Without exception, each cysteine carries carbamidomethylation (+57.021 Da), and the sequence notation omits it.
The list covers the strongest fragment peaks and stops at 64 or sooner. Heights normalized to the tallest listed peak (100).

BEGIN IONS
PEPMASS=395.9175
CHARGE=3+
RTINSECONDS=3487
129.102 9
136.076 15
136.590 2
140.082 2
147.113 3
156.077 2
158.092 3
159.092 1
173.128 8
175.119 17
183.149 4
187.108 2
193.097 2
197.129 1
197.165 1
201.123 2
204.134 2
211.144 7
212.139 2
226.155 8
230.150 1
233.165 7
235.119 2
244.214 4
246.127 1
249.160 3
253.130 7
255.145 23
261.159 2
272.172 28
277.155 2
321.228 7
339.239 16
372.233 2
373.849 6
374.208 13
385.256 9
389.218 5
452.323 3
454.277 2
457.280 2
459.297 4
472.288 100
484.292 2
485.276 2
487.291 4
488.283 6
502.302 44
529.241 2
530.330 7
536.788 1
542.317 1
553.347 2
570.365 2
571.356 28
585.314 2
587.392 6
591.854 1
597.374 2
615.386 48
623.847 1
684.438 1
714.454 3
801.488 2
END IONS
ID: KPIYIVSLPR (99%)
Modifications: none; Precursor mass error: +2.1 ppm; Matched intensity: 81%; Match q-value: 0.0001; Protein: Sulfotransferase (EHI_140740, C4M3P6); Protein positions: 125-134; Protein's organism: Entamoeba histolytica; Stretches of unproven order: K1-P2
Assigned peaks: immonium Y at 136.076, y_2++ at 136.590, y_1-NH3 at 158.092, internal SL-CO at 173.128, y_1 at 175.119, internal PI-CO at 183.149, internal VS at 187.108, internal SL at 201.123, internal PI at 211.144, b_2 at 226.155, internal IY-CO at 249.160, y_2-NH3 at 255.145, y_2 at 272.172, internal IY at 277.155, b_3-H2O at 321.228, b_3 at 339.239, internal PIY at 374.208, y_3 at 385.256, y_4-H2O at 454.277, y_4 at 472.288, b_4-H2O at 484.292, b_4-NH3 at 485.276, internal PIYI at 487.291, b_4 at 502.302, y_5-H2O at 553.347, y_5 at 571.356, a_5 at 587.392, b_5-H2O at 597.374, b_5 at 615.386, y_6 at 684.438, b_6 at 714.454, b_7 at 801.488

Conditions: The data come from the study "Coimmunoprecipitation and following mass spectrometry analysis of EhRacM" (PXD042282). Species of origin: Entamoeba histolytica HM-1:IMSS. Experimental condition: strain: HM-1:IMSS; material: trophozoites; genotype: HA-EhRacM overexpression; treatment: DSP crosslinking; medium: BIS medium; extract: anti-HA co-immunoprecipitation eluate. Peptides were produced with trypsin as the protease. Acquisition instrument: Orbitrap Fusion Lumos.